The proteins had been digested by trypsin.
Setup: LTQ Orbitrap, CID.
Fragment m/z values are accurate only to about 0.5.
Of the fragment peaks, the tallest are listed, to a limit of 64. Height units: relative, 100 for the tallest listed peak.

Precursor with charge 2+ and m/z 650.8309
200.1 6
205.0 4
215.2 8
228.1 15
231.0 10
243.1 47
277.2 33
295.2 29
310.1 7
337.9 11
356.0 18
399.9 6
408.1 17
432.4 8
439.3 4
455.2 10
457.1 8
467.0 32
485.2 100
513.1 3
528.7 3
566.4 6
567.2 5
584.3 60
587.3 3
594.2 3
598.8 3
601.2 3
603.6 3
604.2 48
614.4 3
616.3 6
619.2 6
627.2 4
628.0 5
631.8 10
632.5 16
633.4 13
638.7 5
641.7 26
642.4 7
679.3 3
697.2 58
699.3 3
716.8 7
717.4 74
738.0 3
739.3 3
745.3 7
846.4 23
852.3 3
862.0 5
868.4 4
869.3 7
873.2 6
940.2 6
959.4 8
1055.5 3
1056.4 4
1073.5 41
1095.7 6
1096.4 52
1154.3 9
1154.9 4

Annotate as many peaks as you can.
{"y1 +W": 205.0, "y5": 604.2, "y6 +I": 717.4, "b5": 485.2, "b6 +V": 584.3, "b7 +I": 697.2, "b11": 1096.4, "y5-NH3": 587.3, "y6-H2O": 699.3, "b7-H2O": 679.3, "a5": 457.1, "precursor-H2O²⁺": 641.7}

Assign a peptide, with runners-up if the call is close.
ALDQGVIDQGVW
Confidence: high, 99%

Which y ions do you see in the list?
y1, y5 and y6.